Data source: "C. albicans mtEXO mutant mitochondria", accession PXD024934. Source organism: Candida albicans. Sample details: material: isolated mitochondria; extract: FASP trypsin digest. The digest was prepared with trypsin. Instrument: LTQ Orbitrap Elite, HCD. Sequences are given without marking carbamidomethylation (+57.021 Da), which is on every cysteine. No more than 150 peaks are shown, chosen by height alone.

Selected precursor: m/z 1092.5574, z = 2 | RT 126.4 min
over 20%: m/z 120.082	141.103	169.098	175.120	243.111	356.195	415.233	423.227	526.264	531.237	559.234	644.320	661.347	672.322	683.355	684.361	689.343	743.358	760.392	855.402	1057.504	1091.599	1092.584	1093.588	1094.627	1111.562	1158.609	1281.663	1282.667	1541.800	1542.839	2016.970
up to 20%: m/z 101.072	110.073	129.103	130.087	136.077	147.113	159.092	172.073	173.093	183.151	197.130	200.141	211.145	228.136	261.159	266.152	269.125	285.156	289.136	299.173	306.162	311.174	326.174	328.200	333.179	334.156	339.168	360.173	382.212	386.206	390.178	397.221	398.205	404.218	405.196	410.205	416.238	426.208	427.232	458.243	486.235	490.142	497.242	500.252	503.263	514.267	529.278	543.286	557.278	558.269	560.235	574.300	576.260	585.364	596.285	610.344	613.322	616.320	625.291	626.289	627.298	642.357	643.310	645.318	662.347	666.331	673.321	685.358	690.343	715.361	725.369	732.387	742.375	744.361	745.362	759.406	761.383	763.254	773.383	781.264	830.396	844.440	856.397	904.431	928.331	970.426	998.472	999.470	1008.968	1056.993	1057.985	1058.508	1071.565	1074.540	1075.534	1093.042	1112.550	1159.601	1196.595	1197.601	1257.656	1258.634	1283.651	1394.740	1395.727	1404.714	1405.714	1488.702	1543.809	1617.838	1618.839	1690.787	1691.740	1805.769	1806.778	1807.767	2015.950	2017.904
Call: TAEQNVFLGLISADDVAQHR, strong, 90%
PTMs: none
Theoretical neutral mass: 2183.0971 Da
Precursor error: +1.4 ppm
Matched intensity: 11%
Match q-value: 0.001
Observed mass: 2183.100 Da
Order taken from the database: T1-A2, E3-V6, G9-L10, S12-D14, V16-H19
Peak labels: y12 at 1281.66 | y14 at 1541.80 | immonium F at 120.08 | y1 at 175.12 | y12 13C at 1282.67 | y10 at 1111.56 | y9 at 998.47 | y13 at 1394.74 | y5 at 610.34 | y6 at 725.37 | y9 13C at 999.47 | b6 at 643.31 | b6-H2O at 625.29 | immonium Q at 101.07 | immonium H at 110.07 | b2 at 173.09